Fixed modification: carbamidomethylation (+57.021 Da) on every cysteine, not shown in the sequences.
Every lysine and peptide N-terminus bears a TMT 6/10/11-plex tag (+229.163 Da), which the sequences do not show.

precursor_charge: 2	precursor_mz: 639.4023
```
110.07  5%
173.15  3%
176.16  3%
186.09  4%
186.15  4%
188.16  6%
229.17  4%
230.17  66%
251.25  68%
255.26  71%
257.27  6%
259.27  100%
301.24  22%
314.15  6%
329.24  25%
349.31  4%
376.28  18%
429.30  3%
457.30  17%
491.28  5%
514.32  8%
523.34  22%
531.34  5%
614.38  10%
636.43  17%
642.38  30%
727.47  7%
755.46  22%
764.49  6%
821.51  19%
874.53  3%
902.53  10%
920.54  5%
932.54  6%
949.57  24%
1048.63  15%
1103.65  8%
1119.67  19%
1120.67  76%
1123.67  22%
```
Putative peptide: VQGQLFK (99%)
Formula: C54[13C]8H102N12[15N]2O14; Theoretical neutral mass: 1276.7909 Da; Intensity explained: 44%; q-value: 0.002; Measured neutral mass: 1276.790 Da; Stretches of unproven order: none
Ion assignments:
```
110.07  5% = ?
173.15  3% = ?
176.16  3% = ?
186.09  4% = ?
186.15  4% = ?
188.16  6% = ?
229.17  4% = ?
230.17  66% = tag ion
251.25  68% = ?
255.26  71% = ?
257.27  6% = ?
259.27  100% = ?
301.24  22% = a1
314.15  6% = QGQ internal
329.24  25% = b1
349.31  4% = ?
376.28  18% = y1
429.30  3% = a2
457.30  17% = b2
491.28  5% = ?
514.32  8% = b3
523.34  22% = y2
531.34  5% = ?
614.38  10% = a4
636.43  17% = y3
642.38  30% = b4
727.47  7% = a5
755.46  22% = b5
764.49  6% = y4
821.51  19% = y5
874.53  3% = a6
902.53  10% = b6
920.54  5% = ?
932.54  6% = y6-NH3
949.57  24% = y6
1048.63  15% = ?
1103.65  8% = ?
1119.67  19% = ?
1120.67  76% = ?
1123.67  22% = ?
```

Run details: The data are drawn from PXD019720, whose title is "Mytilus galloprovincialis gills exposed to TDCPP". Sample species: Mytilus galloprovincialis. Sample conditions: run type: fraction series; material: gills; mixed conditions: control, solvent control (acetone) and TDCPP 10 µg/L at 7 and 28 days; extract: high pH reversed-phase peptide fraction; fraction: fraction 7. Proteins were digested with trypsin. MS/MS acquired on LTQ Orbitrap Elite.